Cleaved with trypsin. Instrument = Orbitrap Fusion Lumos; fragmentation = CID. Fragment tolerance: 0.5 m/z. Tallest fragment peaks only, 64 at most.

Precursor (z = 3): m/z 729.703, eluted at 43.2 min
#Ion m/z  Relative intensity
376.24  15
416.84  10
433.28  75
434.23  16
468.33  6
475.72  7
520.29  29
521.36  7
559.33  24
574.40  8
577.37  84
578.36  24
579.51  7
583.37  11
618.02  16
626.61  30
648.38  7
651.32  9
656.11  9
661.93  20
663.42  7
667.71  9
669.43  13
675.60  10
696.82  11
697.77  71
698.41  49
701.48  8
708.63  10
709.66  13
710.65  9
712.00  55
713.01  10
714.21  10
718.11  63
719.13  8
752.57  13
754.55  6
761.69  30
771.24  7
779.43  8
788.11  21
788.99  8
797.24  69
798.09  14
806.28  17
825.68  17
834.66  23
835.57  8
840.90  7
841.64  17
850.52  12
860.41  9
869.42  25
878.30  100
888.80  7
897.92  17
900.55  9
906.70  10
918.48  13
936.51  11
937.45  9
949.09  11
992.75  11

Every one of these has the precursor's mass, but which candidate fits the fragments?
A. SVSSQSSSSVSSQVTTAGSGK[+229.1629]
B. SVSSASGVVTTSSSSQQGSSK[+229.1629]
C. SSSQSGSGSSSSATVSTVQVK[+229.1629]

Choice A (SVSSQSSSSVSSQVTTAGSGK[+229.1629]).

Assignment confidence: almost certain, 99%
Peak assignments:
878.30,b19^2+
577.37,y4
433.28,y2
626.61,y11^2+
520.29,y3
578.36,y4 13C
559.33,y4-H2O or b6-NH3
834.66,b18^2+
806.28,y15^2+ or b17^2+
434.23,y2 13C
376.24,y1
669.43,b14^2+
850.52,y7
936.51,b10
906.70,b20^2+
663.42,b7
648.38,y5
521.36,y3 13C
840.90,y16-H2O^2+